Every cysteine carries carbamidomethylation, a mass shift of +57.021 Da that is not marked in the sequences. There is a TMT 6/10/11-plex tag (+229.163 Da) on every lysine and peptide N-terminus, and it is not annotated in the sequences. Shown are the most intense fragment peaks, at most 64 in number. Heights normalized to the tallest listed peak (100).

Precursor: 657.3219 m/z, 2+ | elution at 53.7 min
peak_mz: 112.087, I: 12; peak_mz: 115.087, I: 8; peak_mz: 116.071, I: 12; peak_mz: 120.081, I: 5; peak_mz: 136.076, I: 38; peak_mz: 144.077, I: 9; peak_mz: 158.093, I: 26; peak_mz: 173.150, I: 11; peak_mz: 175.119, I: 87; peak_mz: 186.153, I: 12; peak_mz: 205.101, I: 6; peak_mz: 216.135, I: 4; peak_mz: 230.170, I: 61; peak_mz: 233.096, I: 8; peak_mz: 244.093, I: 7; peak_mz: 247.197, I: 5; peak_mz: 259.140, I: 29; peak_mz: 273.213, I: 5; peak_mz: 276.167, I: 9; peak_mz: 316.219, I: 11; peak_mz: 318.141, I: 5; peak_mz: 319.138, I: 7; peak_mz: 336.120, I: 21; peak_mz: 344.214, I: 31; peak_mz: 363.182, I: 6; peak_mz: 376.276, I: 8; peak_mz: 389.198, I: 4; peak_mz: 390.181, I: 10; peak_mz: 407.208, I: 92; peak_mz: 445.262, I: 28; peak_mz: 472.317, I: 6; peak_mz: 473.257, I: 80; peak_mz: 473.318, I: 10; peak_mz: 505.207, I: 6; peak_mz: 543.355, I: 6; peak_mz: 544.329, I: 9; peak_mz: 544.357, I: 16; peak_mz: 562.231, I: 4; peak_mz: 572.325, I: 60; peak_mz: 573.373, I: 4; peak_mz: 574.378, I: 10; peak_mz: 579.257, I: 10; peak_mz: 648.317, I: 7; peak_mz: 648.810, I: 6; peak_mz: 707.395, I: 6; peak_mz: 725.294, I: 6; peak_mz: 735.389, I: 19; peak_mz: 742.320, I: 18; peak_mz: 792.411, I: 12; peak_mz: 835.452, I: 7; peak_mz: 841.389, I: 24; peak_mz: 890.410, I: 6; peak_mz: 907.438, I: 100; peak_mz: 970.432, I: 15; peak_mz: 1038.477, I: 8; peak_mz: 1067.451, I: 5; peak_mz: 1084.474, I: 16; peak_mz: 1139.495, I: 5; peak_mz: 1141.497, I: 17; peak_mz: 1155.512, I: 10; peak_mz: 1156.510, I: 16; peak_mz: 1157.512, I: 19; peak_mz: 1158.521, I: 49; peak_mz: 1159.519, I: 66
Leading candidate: NEVYGDMTR [0.99]
Molecular formula: C52[13C]4H89N14[15N]O19S; Calculated monoisotopic mass: 1312.6284 Da; Mass error: +0.6 ppm; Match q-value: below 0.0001; Organism: Drosophila melanogaster; Observed mass: 1312.629 Da; Stretches of unproven order: none
Interpreted peaks:
peak_mz: 112.087, I: 12, ion: imm(R-NH3); peak_mz: 115.087, I: 8, ion: ?; peak_mz: 116.071, I: 12, ion: ?; peak_mz: 120.081, I: 5, ion: ?; peak_mz: 136.076, I: 38, ion: imm(Y); peak_mz: 144.077, I: 9, ion: ?; peak_mz: 158.093, I: 26, ion: y1-NH3; peak_mz: 173.150, I: 11, ion: ?; peak_mz: 175.119, I: 87, ion: y1; peak_mz: 186.153, I: 12, ion: ?; peak_mz: 205.101, I: 6, ion: int(MT-CO); peak_mz: 216.135, I: 4, ion: ?; peak_mz: 230.170, I: 61, ion: whole tag; peak_mz: 233.096, I: 8, ion: int(MT); peak_mz: 244.093, I: 7, ion: ?; peak_mz: 247.197, I: 5, ion: ?; peak_mz: 259.140, I: 29, ion: y2-NH3; peak_mz: 273.213, I: 5, ion: ?; peak_mz: 276.167, I: 9, ion: y2; peak_mz: 316.219, I: 11, ion: a1; peak_mz: 318.141, I: 5, ion: ?; peak_mz: 319.138, I: 7, ion: ?; peak_mz: 336.120, I: 21, ion: int(YGD); peak_mz: 344.214, I: 31, ion: b1; peak_mz: 363.182, I: 6, ion: ?; peak_mz: 376.276, I: 8, ion: ?; peak_mz: 389.198, I: 4, ion: y3-H2O; peak_mz: 390.181, I: 10, ion: y3-NH3; peak_mz: 407.208, I: 92, ion: y3; peak_mz: 445.262, I: 28, ion: a2; peak_mz: 472.317, I: 6, ion: ?; peak_mz: 473.257, I: 80, ion: b2; peak_mz: 473.318, I: 10, ion: ?; peak_mz: 505.207, I: 6, ion: y4-NH3; peak_mz: 543.355, I: 6, ion: ?; peak_mz: 544.329, I: 9, ion: a3; peak_mz: 544.357, I: 16, ion: ?; peak_mz: 562.231, I: 4, ion: y5-NH3; peak_mz: 572.325, I: 60, ion: b3; peak_mz: 573.373, I: 4, ion: ?; peak_mz: 574.378, I: 10, ion: ?; peak_mz: 579.257, I: 10, ion: y5; peak_mz: 648.317, I: 7, ion: p-H2O²⁺; peak_mz: 648.810, I: 6, ion: p-NH3²⁺; peak_mz: 707.395, I: 6, ion: a4; peak_mz: 725.294, I: 6, ion: y6-NH3; peak_mz: 735.389, I: 19, ion: b4; peak_mz: 742.320, I: 18, ion: y6; peak_mz: 792.411, I: 12, ion: b5; peak_mz: 835.452, I: 7, ion: ?; peak_mz: 841.389, I: 24, ion: y7; peak_mz: 890.410, I: 6, ion: b6-NH3; peak_mz: 907.438, I: 100, ion: b6; peak_mz: 970.432, I: 15, ion: y8; peak_mz: 1038.477, I: 8, ion: b7; peak_mz: 1067.451, I: 5, ion: ?; peak_mz: 1084.474, I: 16, ion: ?; peak_mz: 1139.495, I: 5, ion: ?; peak_mz: 1141.497, I: 17, ion: ?; peak_mz: 1155.512, I: 10, ion: ?; peak_mz: 1156.510, I: 16, ion: ?; peak_mz: 1157.512, I: 19, ion: ?; peak_mz: 1158.521, I: 49, ion: ?; peak_mz: 1159.519, I: 66, ion: ?

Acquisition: Species sampled: Drosophila melanogaster. Protein digestion was performed with trypsin. Fragmentation | HCD.